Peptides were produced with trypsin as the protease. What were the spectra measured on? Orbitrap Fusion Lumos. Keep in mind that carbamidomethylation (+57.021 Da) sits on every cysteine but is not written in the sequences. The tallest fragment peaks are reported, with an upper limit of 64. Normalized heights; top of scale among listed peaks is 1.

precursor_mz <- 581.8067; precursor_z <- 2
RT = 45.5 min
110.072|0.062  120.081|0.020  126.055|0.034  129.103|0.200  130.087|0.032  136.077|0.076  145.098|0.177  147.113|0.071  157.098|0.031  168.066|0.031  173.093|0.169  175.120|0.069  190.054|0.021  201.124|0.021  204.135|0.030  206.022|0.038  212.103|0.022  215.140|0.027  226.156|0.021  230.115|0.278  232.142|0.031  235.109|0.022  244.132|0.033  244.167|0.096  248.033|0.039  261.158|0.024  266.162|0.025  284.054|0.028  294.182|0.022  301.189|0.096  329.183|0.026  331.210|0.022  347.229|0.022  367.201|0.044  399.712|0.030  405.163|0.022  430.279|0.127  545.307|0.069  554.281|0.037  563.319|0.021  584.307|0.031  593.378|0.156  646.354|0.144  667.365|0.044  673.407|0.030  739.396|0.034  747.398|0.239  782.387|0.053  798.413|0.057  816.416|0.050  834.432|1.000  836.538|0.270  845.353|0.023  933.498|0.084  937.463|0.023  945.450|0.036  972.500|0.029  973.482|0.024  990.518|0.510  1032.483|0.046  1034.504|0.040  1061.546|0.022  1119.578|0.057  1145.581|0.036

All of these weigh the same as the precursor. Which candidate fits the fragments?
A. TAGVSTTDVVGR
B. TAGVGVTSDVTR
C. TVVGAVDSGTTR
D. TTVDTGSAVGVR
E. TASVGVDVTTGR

Answer: A, TAGVSTTDVVGR.

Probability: 0.99
Peak identities:
129.103: internal-GV-CO
145.098: a2
157.098: internal-GV
173.093: b2
175.120: y1
212.103: b3-H2O
230.115: b3
232.142: y2
244.132: internal-GVS
301.189: a4
329.183: b4
331.210: y3
405.163: internal-STTD
430.279: y4
545.307: y5
646.354: y6
747.398: y7
816.416: y8-H2O
834.432: y8
933.498: y9
972.500: y10-H2O
990.518: y10
1061.546: y11